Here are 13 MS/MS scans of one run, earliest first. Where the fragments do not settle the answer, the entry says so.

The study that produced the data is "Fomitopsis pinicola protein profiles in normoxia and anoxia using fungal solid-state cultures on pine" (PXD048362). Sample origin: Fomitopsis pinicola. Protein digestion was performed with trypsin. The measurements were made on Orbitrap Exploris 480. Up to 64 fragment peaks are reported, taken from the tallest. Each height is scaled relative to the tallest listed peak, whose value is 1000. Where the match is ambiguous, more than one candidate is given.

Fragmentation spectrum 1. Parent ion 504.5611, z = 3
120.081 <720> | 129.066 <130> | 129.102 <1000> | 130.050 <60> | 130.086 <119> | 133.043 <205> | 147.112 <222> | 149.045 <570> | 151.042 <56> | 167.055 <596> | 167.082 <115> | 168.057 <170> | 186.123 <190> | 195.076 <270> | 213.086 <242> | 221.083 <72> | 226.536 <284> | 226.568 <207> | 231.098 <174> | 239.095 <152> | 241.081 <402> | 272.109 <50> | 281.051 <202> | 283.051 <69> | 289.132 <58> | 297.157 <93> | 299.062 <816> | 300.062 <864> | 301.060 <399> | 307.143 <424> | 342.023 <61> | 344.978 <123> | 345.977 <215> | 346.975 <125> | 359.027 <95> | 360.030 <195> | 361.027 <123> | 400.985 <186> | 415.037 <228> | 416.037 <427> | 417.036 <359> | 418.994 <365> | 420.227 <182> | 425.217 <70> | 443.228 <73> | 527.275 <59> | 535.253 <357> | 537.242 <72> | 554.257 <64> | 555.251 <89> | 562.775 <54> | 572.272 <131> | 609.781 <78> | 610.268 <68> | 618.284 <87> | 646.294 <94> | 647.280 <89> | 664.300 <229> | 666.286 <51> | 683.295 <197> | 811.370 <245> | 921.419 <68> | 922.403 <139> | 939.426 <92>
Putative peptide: EEEGKQFEDLC[Carbamidomethyl]K
Match confidence: very strong, 99%
Alternative assignments: none found
Monoisotopic mass: 1510.6610 Da | Backbone bonds with an ion: 8 of 11 | From protein: Histidine kinase/HSP90-like ATPase domain-containing protein (FOMPIDRAFT_1109676, S8EQ62) | Residues whose order the peaks leave open: G4-K5
Peak annotations: 129.10 y1-H2O; 120.08 imm(F); 307.14 y2; 241.08 b2-H2O; 535.25 y4; 811.37 y6; 664.30 y5; 147.11 y1; 133.04 imm(C(cam)); 683.30 b11 2+; 420.23 y3; 231.10 a2; 922.40 y7-NH3; 130.09 y1-NH3; 646.29 y5-H2O; 939.43 y7; 647.28 y5-NH3; 555.25 b5-H2O; 618.28 y10-H2O 2+; 443.23 internal EGKQ; 921.42 y7-H2O; 554.26 y9-NH3 2+; 289.13 y2-H2O; 562.78 y9 2+

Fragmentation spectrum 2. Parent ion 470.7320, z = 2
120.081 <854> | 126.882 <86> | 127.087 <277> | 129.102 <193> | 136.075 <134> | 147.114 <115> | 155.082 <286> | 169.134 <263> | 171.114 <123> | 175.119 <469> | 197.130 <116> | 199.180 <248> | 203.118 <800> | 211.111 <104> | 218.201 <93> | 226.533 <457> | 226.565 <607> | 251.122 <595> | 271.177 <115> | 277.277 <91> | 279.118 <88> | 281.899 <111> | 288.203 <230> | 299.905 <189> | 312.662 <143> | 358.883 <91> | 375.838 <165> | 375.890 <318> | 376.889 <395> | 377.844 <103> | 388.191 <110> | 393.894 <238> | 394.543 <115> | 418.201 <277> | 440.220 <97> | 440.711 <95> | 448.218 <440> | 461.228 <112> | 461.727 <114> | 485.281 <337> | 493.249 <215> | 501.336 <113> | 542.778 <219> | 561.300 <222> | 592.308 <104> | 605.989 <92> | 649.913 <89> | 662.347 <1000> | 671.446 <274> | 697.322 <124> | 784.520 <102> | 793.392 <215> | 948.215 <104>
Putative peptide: FMTGSEIR
Match confidence: very strong, 99%
Alternative assignments: none found
Monoisotopic mass: 939.4484 Da | Backbone bonds with an ion: 5 of 7 | Residues whose order the peaks leave open: G4-E6
Peak annotations: 662.35 y6; 120.08 imm(F); 251.12 a2; 175.12 y1; 288.20 y2; 561.30 y5; 793.39 y7; 271.18 y2-NH3; 461.73 parent-H2O 2+; 388.19 y7-H2O 2+; 279.12 b2

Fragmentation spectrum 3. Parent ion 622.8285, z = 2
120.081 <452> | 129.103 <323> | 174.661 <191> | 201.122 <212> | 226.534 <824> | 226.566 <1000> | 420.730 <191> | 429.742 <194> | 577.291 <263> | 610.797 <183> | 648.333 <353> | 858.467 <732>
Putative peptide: ADLSPLAGSAQSK
Match confidence: strong, 90%
Alternative assignments: none found
Monoisotopic mass: 1243.6408 Da | Backbone bonds with an ion: 3 of 12 | Residues whose order the peaks leave open: A1-S4, P5-L6, G8-K13
Peak annotations: 858.47 y9; 648.33 y7; 129.10 y1-H2O; 577.29 y6; 429.74 y9 2+; 420.73 y9-H2O 2+

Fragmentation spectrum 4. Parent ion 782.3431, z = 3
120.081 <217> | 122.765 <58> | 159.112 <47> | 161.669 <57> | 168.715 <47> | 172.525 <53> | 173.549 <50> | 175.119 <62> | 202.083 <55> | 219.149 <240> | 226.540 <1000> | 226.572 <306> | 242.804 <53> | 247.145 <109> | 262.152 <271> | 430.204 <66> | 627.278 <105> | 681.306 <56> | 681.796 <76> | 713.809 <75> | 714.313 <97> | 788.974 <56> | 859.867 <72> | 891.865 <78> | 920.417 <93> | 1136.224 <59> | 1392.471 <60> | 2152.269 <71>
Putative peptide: FVNSVQEDPDM[Oxidation]FGHVSYDSR
Match confidence: strong, 90%
Alternative assignments: none found
Monoisotopic mass: 2344.0066 Da | Backbone bonds with an ion: 6 of 19 | From protein: Enhancer of mRNA-decapping protein 4 WD40 repeat region domain-containing protein (FOMPIDRAFT_1026825, S8ESN7) | Residues whose order the peaks leave open: F1-V2, N3-D8, P9-F12, G13-V15, S16-D18
Peak annotations: 262.15 y2; 219.15 a2; 120.08 imm(F); 247.15 b2; 627.28 y5; 714.31 y12 2+ iso1; 920.42 y8; 713.81 y12 2+; 175.12 y1

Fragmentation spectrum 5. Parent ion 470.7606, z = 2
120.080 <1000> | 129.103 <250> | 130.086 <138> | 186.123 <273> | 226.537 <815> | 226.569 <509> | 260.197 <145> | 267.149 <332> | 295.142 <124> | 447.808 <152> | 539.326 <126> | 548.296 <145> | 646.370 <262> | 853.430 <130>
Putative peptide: FFVASELK
Match confidence: strong, 90%
Alternative assignments: none found
Monoisotopic mass: 939.5066 Da | Backbone bonds with an ion: 2 of 7 | Residues whose order the peaks leave open: V3-E6, L7-K8
Peak annotations: 120.08 imm(F); 267.15 a2; 646.37 y6; 129.10 y1-H2O; 260.20 y2; 130.09 y1-NH3; 295.14 b2

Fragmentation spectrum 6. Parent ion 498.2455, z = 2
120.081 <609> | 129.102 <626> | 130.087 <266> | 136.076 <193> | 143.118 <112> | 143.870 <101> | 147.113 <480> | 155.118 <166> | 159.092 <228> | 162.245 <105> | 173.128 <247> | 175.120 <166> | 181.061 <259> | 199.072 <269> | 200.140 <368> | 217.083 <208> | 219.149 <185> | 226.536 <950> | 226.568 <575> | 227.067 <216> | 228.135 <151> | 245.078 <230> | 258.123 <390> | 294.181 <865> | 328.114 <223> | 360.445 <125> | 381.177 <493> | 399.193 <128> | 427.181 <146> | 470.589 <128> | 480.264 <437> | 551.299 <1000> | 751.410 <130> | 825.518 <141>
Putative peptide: EDTVAWFK
Match confidence: very strong, 99%
Alternative assignments: none found
Monoisotopic mass: 994.4760 Da | Backbone bonds with an ion: 5 of 7 | From protein: 60S ribosomal protein L11 (FOMPIDRAFT_1159520, S8FXH3) | Residues whose order the peaks leave open: E1-D2, T3-V4
Peak annotations: 551.30 y4; 294.18 y2; 129.10 y1-H2O; 120.08 imm(F); 147.11 y1; 480.26 y3; 258.12 internal AW; 130.09 y1-NH3; 245.08 b2; 159.09 imm(W); 328.11 b3-H2O; 227.07 b2-H2O; 217.08 a2; 427.18 b4-H2O; 751.41 y6

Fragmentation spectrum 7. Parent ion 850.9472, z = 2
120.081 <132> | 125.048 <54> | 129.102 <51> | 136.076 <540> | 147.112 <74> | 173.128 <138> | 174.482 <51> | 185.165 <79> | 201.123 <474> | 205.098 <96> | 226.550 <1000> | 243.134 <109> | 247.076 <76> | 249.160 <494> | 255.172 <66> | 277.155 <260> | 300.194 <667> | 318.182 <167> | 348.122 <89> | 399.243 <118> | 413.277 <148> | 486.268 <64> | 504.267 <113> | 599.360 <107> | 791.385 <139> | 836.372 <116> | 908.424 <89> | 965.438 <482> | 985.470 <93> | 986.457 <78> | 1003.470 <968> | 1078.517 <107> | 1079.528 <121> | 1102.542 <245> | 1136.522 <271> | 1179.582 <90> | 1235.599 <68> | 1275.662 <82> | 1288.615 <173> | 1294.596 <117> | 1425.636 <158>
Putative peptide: TVVIWVPDSGNGTVEK
Match confidence: strong, 90%
Alternative assignments: none found
Monoisotopic mass: 1699.8781 Da | Backbone bonds with an ion: 7 of 15 | From protein: tyrosinase (FOMPIDRAFT_33295, S8EQQ2) | Residues whose order the peaks leave open: T1-V2, P7-D8, S9-E15
Peak annotations: 1003.47 y10; 300.19 b3; 201.12 b2; 1102.54 y11; 1288.62 y12; 413.28 b4; 791.39 y8; 173.13 a2; 399.24 internal VIW; 599.36 b5; 985.47 y10-H2O; 986.46 y10-NH3; 147.11 y1; 129.10 y1-H2O
Probable co-eluting peptide: YLMDTLGSSTEDLEK/2 at m/z 851.40, with 277.16 b2; 504.27 y4; 908.42 y8; 965.44 y9; 1179.58 y11; 1294.60 y12; 1425.64 y13

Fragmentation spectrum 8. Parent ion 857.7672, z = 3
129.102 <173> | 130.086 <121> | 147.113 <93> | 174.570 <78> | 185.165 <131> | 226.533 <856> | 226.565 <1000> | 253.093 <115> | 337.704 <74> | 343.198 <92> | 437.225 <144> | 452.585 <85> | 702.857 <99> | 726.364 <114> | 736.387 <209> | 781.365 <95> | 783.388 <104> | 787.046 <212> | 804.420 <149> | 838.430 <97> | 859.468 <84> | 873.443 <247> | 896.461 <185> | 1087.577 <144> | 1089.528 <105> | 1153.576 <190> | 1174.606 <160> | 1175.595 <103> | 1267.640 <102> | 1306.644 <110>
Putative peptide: VIHDNFGIAEGLMSTIHSTTATQK
Match confidence: strong, 90%
Alternative assignments: none found
Monoisotopic mass: 2570.2799 Da | Backbone bonds with an ion: 10 of 23 | Residues whose order the peaks leave open: V1-I2, H3-F6, A9-G11, L12-M13, T15-I16, S18-Q23
Peak annotations: 873.44 y8; 787.05 y22 3+; 736.39 y7; 1153.58 b11; 896.46 b8; 129.10 y1-H2O; 1174.61 y11; 437.23 y8 2+; 1087.58 y10; 185.17 a2; 130.09 y1-NH3; 726.36 b6; 1089.53 b21-H2O 2+; 783.39 b7; 838.43 y16 2+; 147.11 y1

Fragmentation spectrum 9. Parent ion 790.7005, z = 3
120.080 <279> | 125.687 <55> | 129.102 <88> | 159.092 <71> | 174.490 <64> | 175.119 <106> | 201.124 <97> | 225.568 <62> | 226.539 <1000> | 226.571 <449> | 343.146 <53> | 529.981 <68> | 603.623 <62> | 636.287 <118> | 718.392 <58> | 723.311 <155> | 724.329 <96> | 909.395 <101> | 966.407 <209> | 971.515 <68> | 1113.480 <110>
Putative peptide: ISDSPC[Carbamidomethyl]VLVTGQFGWSSNMER
Match confidence: strong, 90%
Alternative assignments: none found
Monoisotopic mass: 2369.0780 Da | Backbone bonds with an ion: 7 of 20 | Residues whose order the peaks leave open: I1-S2, D3-Q12, S17-E20
Peak annotations: 120.08 imm(F); 966.41 y8; 723.31 y6; 636.29 y5; 1113.48 y9; 175.12 y1; 909.40 y7; 201.12 b2; 159.09 imm(W)

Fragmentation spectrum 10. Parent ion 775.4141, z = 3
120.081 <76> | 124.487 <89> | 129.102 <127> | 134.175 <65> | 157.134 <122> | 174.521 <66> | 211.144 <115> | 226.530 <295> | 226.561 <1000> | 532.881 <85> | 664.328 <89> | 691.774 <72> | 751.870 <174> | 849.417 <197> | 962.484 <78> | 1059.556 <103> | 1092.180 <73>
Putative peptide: ALPLLLSNPPTNMIGQSQSGTGK
Match confidence: weak, 60%
Alternative assignments: none found
Peak annotations: 849.42 y9; 751.87 y15 2+; 129.10 y1-H2O; 157.13 a2; 664.33 y7; 962.48 y10

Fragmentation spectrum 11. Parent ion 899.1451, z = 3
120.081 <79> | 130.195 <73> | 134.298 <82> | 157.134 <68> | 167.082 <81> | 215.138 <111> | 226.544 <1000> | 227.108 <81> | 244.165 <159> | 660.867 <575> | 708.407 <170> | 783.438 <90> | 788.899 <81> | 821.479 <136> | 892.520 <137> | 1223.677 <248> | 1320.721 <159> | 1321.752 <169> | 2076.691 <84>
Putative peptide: ITLTSTTTPSTPSSPPAYALGLTYVR
Match confidence: weak, 60%
Alternative assignments: none found
Peak annotations: 660.87 y12 2+; 1223.68 y11; 708.41 y6; 1320.72 y12; 892.52 y8; 821.48 y7; 215.14 b2

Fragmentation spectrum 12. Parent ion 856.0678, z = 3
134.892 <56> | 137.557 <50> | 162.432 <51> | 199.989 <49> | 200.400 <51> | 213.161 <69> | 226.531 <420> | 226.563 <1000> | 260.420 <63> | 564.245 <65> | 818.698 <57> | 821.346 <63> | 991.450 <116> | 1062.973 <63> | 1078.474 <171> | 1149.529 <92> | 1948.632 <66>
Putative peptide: IVFC[Carbamidomethyl]SNSPLQEAAASGLEQMEER
Match confidence: strong, 90%
Alternative assignments: none found
Monoisotopic mass: 2565.1839 Da | Backbone bonds with an ion: 6 of 22 | From protein: Aminotransferase class I/classII large domain-containing protein (FOMPIDRAFT_156336, S8FWZ3) | Residues whose order the peaks leave open: I1-V2, F3-A13, G16-L17, E18-Q19, M20-R23
Peak annotations: 1078.47 y9; 991.45 y8; 1149.53 y10; 213.16 b2; 564.25 y4; 821.35 y6

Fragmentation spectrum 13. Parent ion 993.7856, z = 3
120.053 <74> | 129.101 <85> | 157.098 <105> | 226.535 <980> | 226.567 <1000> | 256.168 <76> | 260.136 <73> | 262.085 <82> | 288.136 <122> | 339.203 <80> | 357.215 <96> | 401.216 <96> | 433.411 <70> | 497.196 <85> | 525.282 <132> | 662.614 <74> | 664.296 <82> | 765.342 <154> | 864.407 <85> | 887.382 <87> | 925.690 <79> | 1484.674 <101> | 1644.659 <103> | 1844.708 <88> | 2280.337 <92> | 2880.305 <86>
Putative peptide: GVVTWLASDASTFC[Carbamidomethyl]TGSDM[Oxidation]LVTGGHHAW
Match confidence: strong, 90%
Alternative assignments: none found
Monoisotopic mass: 2978.3327 Da | Backbone bonds with an ion: 8 of 27 | Residues whose order the peaks leave open: G1-V2, W5-F13, T15-L20, G23-W28
Peak annotations: 765.34 y7; 525.28 b5-H2O; 157.10 b2; 1644.66 y15; 1484.67 y14; 357.22 b4; 887.38 y16-H2O 2+; 129.10 a2; 864.41 y8; 664.30 y6; 339.20 b4-H2O; 256.17 b3